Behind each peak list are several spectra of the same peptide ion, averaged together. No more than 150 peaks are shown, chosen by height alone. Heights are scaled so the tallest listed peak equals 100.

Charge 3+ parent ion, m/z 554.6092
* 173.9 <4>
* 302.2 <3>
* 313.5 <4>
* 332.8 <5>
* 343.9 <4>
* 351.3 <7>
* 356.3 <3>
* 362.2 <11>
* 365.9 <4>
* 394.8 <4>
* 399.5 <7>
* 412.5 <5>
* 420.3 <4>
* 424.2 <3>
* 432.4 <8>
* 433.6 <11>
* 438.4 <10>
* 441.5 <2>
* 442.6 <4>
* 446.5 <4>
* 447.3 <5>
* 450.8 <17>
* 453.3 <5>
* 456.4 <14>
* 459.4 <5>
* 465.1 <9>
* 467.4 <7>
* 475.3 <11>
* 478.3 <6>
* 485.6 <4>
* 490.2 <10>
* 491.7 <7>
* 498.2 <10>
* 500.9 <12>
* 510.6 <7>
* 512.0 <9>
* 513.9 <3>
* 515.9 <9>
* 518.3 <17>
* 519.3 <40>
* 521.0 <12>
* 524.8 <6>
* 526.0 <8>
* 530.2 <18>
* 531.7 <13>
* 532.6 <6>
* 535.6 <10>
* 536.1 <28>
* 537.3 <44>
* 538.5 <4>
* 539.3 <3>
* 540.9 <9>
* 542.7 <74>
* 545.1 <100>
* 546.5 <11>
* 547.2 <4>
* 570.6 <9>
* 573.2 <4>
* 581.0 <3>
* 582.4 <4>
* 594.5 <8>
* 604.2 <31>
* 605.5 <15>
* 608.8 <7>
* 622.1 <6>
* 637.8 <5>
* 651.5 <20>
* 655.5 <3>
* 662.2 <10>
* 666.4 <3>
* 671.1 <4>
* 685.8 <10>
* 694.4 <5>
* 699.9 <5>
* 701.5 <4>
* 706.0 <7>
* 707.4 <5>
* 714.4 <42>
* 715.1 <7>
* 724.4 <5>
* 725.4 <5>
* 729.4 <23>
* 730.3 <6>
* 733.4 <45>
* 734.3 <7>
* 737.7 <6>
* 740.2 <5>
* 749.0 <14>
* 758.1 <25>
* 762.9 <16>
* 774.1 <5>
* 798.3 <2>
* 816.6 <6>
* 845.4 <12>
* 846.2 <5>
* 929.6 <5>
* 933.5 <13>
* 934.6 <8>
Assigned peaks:
y3 362.2
y4 475.3
y5 604.2
y6 733.4
y8 933.5
y8 2+ 467.4
y10 2+ 545.1
y13 2+ 714.4
y14 2+ 758.1
b5 573.2
b7 729.4
b9 2+ 465.1
b11 2+ 594.5
y14-H2O 2+ 749.0
b9-H2O 2+ 456.4
b10-H2O 2+ 521.0
b7 isotope 730.3
y6 isotope 734.3
y8 isotope 934.6
ID: FSSNHGVSLEEINTK (99%)
Modifications: none | Calculated mass: 1660.8057 Da

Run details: The material is from Schizosaccharomyces pombe. Fragmented by CID. The fragment scans are low resolution (about ±0.5 m/z).